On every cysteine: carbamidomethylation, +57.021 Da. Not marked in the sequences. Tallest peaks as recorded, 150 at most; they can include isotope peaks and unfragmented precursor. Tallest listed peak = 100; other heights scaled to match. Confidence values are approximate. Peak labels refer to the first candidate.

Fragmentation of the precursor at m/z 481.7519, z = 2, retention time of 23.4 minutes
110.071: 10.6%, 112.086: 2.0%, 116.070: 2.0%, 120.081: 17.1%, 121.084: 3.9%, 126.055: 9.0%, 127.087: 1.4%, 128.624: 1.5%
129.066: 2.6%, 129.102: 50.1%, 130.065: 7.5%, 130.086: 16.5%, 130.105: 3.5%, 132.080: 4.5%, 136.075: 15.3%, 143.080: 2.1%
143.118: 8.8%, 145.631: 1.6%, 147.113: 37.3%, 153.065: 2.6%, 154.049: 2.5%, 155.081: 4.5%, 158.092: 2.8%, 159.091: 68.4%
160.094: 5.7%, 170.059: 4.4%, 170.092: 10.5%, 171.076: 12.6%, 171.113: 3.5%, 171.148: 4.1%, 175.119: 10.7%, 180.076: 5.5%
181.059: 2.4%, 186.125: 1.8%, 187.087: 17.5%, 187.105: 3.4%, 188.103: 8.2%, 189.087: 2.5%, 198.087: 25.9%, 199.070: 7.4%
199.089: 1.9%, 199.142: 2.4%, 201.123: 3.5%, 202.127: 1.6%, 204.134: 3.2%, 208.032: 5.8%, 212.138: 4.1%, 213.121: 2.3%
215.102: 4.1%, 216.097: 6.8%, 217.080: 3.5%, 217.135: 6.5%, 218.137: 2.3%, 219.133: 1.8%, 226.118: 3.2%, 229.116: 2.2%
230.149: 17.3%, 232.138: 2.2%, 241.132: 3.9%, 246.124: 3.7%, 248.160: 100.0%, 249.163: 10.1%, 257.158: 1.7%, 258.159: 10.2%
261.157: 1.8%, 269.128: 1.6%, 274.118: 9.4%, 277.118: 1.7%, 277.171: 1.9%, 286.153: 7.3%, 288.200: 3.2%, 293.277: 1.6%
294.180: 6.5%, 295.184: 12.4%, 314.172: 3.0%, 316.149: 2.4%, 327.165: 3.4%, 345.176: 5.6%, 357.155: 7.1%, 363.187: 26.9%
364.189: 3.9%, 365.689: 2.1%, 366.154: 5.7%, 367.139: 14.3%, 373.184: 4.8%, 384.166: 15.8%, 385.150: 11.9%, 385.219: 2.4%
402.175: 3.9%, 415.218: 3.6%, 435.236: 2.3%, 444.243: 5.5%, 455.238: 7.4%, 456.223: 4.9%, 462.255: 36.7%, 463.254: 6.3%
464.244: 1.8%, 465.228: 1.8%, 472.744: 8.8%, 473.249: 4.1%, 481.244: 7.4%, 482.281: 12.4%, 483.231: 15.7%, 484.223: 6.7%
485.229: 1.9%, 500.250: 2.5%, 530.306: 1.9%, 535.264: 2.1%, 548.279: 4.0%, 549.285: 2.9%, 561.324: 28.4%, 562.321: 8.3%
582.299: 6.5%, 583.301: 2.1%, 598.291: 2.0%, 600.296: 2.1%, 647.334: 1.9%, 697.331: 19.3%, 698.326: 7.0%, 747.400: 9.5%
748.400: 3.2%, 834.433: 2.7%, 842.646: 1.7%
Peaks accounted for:
m/z 129.102: y1-H2O
m/z 130.086: y1-NH3
m/z 130.105: y1-H2O iso1
m/z 147.113: y1
m/z 159.091: Imm-W
m/z 160.094: Imm-W iso1
m/z 171.148: VV-CO internal
m/z 187.105: VD-CO internal
m/z 188.103: a2
m/z 189.087: DT-CO internal
m/z 198.087: b2-H2O
m/z 199.070: b2-NH3
m/z 199.089: b2-H2O iso1
m/z 199.142: VV internal
m/z 215.102: VD internal
m/z 216.097: b2
m/z 217.080: DT internal
m/z 230.149: y2-H2O
m/z 246.124: SW-CO internal
m/z 248.160: y2
m/z 249.163: y2 iso1
m/z 258.159: WV-CO internal
m/z 274.118: SW internal
m/z 286.153: WV internal
m/z 314.172: VVD internal
m/z 316.149: VDT internal
m/z 345.176: y3-H2O
m/z 363.187: y3
m/z 364.189: y3 iso1
m/z 365.689: y6-NH3²⁺
m/z 373.184: SWV internal
m/z 384.166: b3-H2O
m/z 385.150: b3-NH3
m/z 402.175: b3
m/z 415.218: VVDT internal
m/z 444.243: y4-H2O
m/z 462.255: y4
m/z 472.744: p-H2O²⁺
m/z 473.249: p-H2O²⁺ iso1
m/z 484.223: b4-NH3
m/z 485.229: b4-NH3 iso1
m/z 500.250: WVVD internal
m/z 561.324: y5
m/z 582.299: b5-H2O
m/z 583.301: b5-H2O iso1
m/z 697.331: b6-H2O
m/z 747.400: y6
m/z 748.400: y6 iso1
m/z 834.433: y7
Proposed peptide: QSWVVDTK (99%)
Chemical formula: C43H67N11O14
Calculated monoisotopic mass: 961.4869 Da
Matched intensity: 63%
Residues whose order the peaks leave open: none

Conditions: The digestion used trypsin. Note that the data were acquired on Q Exactive with HCD fragmentation.